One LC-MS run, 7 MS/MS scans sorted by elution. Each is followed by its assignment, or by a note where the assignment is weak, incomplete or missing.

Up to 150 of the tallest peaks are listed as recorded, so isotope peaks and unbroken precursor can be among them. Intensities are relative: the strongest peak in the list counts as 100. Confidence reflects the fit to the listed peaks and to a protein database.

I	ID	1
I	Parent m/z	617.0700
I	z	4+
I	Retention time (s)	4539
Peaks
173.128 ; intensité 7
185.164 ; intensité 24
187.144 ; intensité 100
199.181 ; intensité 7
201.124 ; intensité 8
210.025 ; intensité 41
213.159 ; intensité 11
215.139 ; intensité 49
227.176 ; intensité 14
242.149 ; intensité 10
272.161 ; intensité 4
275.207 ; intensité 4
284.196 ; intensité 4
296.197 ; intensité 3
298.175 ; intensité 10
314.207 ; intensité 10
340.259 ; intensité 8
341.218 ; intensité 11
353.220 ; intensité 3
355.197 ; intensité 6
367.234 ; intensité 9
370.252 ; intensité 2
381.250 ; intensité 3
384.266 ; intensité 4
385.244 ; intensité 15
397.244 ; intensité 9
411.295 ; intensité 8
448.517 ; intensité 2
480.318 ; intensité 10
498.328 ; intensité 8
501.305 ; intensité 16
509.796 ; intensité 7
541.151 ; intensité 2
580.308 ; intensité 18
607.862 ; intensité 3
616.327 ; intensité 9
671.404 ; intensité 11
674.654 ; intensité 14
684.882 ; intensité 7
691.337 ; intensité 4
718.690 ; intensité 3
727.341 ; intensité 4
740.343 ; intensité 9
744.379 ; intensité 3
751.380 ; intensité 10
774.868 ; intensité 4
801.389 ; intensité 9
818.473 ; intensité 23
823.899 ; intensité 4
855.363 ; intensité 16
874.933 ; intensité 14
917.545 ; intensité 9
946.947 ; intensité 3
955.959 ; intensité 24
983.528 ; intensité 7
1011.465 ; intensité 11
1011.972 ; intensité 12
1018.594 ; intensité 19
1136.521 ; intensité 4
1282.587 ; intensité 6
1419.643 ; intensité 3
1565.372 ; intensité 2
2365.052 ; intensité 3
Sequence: TLVIQYTVKHEQGIDC[+57.0215]GGGYVK
Assignment confidence: 90%
Other possibilities: none found
Mods: carbamidomethylation on C16
Elemental formula: C109H173N29O34S
Monoisotopic mass: 2464.2420 Da
Precursor mass error: +3.6 ppm
Protein's organism: Caenorhabditis elegans
Residues the ladder does not order: T1-L2, I4-Q5, Y6-T7, V8-K9, E11-I14, G17-K22
Peak identities: 580.31 -> y6 | 740.34 -> y7 | 855.36 -> y8 | 1282.59 -> y12 | 1419.64 -> y13 | 823.90 -> y15(2+) | 955.96 -> y17(2+) | 215.14 -> b2 | 314.21 -> b3 | 1136.52 -> y11-NH3 | 946.95 -> y17-H2O(2+) | 1011.47 -> y18-NH3(2+) | 296.20 -> b3-H2O | 187.14 -> a2 | 341.22 -> internal VIQ | 1011.97 -> y18-NH3(2+) iso1

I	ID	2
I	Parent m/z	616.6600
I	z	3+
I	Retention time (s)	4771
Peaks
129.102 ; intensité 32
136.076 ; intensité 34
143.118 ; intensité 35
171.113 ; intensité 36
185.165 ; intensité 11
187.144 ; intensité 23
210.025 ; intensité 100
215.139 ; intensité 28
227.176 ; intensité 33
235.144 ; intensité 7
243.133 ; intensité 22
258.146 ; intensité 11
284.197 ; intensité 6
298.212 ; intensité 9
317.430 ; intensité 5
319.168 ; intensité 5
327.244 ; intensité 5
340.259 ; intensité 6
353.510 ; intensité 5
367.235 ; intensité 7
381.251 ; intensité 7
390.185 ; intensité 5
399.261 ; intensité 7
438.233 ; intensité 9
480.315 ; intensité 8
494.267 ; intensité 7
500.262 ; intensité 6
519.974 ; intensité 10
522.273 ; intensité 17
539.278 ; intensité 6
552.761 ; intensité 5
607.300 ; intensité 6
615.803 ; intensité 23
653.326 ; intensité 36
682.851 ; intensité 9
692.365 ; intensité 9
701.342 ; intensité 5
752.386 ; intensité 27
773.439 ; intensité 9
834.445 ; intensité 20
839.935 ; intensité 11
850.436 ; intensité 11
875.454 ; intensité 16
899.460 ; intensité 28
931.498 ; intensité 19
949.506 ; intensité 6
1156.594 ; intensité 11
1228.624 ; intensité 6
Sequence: VAEALHAGTVFVNTYQK
Assignment confidence: 99%
Other possibilities: none found
Mods: none
Elemental formula: C84H130N22O25
Monoisotopic mass: 1846.9577 Da
Precursor mass error: +0.2 ppm
Protein's organism: Caenorhabditis elegans
Residues the ladder does not order: V1-A2, E3-L5, H6-A7, G8-T9, Y15-K17
Peak identities: 438.23 -> y3 | 539.28 -> y4 | 653.33 -> y5 | 752.39 -> y6 | 899.46 -> y7 | 1156.59 -> y10 | 682.85 -> y12(2+) | 171.11 -> b2 | 692.37 -> b7 | 850.44 -> b9 | 949.51 -> b10 | 129.10 -> y1-H2O | 258.15 -> y2-NH3 | 931.50 -> b10-H2O | 143.12 -> a2 | 136.08 -> imm. Y

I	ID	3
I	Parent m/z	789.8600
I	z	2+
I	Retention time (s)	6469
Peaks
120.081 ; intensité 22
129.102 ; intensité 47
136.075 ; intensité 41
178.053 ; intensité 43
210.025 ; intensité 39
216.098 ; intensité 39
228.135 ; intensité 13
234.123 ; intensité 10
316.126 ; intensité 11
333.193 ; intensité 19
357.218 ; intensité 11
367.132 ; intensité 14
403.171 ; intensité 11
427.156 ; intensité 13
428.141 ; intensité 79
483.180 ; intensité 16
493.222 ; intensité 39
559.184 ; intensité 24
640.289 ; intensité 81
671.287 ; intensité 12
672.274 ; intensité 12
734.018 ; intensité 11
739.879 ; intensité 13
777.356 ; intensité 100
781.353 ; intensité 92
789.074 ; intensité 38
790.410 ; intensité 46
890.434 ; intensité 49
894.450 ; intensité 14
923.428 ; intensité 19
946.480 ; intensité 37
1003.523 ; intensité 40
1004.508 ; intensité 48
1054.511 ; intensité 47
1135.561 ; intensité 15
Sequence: QSNDMLIHFC[+57.0215]WK
Assignment confidence: 99%
Other possibilities: none found
Mods: carbamidomethylation on C10
Elemental formula: C70H103N19O19S2
Monoisotopic mass: 1577.7119 Da
Precursor mass error: -4.1 ppm
Protein's organism: Caenorhabditis elegans
Residues the ladder does not order: Q1-S2, N3-M5, W11-K12
Peak identities: 333.19 -> y2 | 493.22 -> y3 | 640.29 -> y4 | 777.36 -> y5 | 890.43 -> y6 | 1003.52 -> y7 | 216.10 -> b2 | 129.10 -> y1-H2O | 427.16 -> b4-H2O | 428.14 -> b4-NH3 | 559.18 -> b5-NH3 | 671.29 -> b6-H2O | 672.27 -> b6-NH3 | 781.35 -> precursor-NH3(2+) | 120.08 -> imm. F

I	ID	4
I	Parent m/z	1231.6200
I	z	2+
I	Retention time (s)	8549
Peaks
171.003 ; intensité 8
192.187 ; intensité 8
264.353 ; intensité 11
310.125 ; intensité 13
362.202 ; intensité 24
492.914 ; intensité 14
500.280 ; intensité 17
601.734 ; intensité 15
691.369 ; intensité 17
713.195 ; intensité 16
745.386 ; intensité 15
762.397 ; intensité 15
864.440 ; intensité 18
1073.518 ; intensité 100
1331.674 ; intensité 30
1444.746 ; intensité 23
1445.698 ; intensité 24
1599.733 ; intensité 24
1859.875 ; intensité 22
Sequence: LTGLAFTAQDNPLEQTADTISQK
Assignment confidence: 60%
Other possibilities: none found
Peak identities: 362.20 -> y3 | 691.37 -> y6 | 762.40 -> y7 | 1444.75 -> y13 | 1859.88 -> y17 | 745.39 -> y7-NH3

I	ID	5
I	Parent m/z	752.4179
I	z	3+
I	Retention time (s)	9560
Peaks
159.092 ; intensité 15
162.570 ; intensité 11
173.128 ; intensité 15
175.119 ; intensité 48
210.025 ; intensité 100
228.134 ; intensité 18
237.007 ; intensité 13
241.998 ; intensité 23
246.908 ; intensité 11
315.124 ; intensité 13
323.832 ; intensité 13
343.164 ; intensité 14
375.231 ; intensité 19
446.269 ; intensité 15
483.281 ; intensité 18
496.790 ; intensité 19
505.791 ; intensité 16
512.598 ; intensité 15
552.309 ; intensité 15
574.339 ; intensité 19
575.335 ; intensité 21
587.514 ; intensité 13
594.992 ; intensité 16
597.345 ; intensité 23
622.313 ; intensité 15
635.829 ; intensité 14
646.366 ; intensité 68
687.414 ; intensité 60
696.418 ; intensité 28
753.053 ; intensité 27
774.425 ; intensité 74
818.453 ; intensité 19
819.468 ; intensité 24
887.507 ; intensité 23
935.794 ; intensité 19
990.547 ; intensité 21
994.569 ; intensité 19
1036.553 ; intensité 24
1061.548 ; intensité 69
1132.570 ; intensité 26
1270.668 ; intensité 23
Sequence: GRGVNIVLNSLANEMLQASLR
Assignment confidence: 99%
Other possibilities: none found
Mods: none
Elemental formula: C95H167N31O30S
Monoisotopic mass: 2254.2216 Da
Precursor mass error: +4.6 ppm
Protein's organism: Caenorhabditis elegans
Residues the ladder does not order: G1-I6, L8-S10, N13-E14, S19-L20
Peak identities: 175.12 -> y1 | 375.23 -> y3 | 446.27 -> y4 | 574.34 -> y5 | 687.41 -> y6 | 818.45 -> y7 | 1061.55 -> y9 | 1132.57 -> y10 | 597.35 -> b6 | 696.42 -> b7 | 505.79 -> b10(2+) | 496.79 -> b10-H2O(2+) | 646.37 -> b13-NH3(2+) | 228.13 -> internal NI

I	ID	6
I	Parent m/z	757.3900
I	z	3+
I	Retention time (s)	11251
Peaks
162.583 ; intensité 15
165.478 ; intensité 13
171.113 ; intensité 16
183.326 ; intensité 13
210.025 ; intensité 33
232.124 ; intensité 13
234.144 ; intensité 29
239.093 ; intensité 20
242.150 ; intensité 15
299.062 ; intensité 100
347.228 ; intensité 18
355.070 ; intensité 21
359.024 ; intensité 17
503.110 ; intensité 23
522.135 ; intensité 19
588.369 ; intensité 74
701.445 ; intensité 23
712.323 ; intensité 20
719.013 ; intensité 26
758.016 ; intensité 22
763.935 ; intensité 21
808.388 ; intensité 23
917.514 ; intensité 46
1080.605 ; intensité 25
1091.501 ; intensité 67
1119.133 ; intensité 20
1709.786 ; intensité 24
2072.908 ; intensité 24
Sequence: LGTYDQAQVDVYSEIVAALSK
Assignment confidence: 90%
Other possibilities: none found
Mods: none
Elemental formula: C101H160N24O35
Monoisotopic mass: 2269.1478 Da
Precursor mass error: +0.2 ppm
Protein's organism: Caenorhabditis elegans
Residues the ladder does not order: L1-G2, T3-D10, S13-E14, V16-A18, S20-K21
Peak identities: 234.14 -> y2 | 347.23 -> y3 | 588.37 -> y6 | 701.45 -> y7 | 917.51 -> y9 | 1080.61 -> y10 | 171.11 -> b2 | 1091.50 -> b10 | 242.15 -> internal VAA

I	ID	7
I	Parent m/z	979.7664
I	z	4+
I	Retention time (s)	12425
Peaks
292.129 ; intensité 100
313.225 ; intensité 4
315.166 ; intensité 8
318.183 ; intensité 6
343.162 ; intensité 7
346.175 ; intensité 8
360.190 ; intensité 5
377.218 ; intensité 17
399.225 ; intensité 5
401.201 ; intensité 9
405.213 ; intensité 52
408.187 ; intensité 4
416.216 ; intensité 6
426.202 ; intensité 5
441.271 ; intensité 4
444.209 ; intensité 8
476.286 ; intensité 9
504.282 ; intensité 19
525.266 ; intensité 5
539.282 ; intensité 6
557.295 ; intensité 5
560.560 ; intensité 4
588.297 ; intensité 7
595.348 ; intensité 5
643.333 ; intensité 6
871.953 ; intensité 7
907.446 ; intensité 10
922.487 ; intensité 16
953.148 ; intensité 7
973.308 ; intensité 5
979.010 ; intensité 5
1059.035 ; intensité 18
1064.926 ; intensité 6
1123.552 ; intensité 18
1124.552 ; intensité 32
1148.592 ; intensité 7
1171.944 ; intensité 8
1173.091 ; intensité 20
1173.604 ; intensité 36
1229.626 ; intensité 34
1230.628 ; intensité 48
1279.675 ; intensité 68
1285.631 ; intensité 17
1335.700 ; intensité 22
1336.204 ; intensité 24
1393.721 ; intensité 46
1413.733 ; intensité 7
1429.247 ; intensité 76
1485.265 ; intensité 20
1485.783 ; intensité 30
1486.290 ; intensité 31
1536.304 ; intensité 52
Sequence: SGFLVGDGLTIADIVIVEC[+57.0215]ITTLDKHQLFTASEQPK
Assignment confidence: 90%
Other possibilities: none found
Mods: carbamidomethylation on C19
Elemental formula: C175H283N43O56S
Monoisotopic mass: 3915.0340 Da
Precursor mass error: +0.6 ppm
Protein's organism: Caenorhabditis elegans
Residues the ladder does not order: S1-F3, G6-T10, I11-D13, I14-V15, C19-I20, T22-D24, Q27-L28, F29-A31, S32-K36
Peak identities: 588.30 -> y5 | 907.45 -> y8 | 1148.59 -> y10 | 1285.63 -> y11 | 643.33 -> y11(2+) | 1413.73 -> y12 | 871.95 -> y15(2+) | 922.49 -> y16(2+) | 1059.04 -> y18(2+) | 1123.55 -> y19(2+) | 1173.09 -> y20(2+) | 1229.63 -> y21(2+) | 1335.70 -> y23(2+) | 1485.27 -> y26(2+) | 292.13 -> b3 | 405.21 -> b4 | 504.28 -> b5 | 377.22 -> a4 | 476.29 -> a5 | 343.16 -> internal GDGL | 399.23 -> internal ADIV | 401.20 -> internal TIAD | 441.27 -> internal DIVI | 1336.20 -> y23(2+) iso1

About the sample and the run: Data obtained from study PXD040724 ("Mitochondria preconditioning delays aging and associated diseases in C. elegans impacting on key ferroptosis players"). Sample species: Caenorhabditis elegans. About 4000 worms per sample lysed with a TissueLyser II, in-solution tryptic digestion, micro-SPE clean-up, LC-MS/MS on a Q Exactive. Sample details: material: whole worms; extract: tryptic digest of worm lysate. Digest: trypsin. What were the spectra measured on? Q Exactive.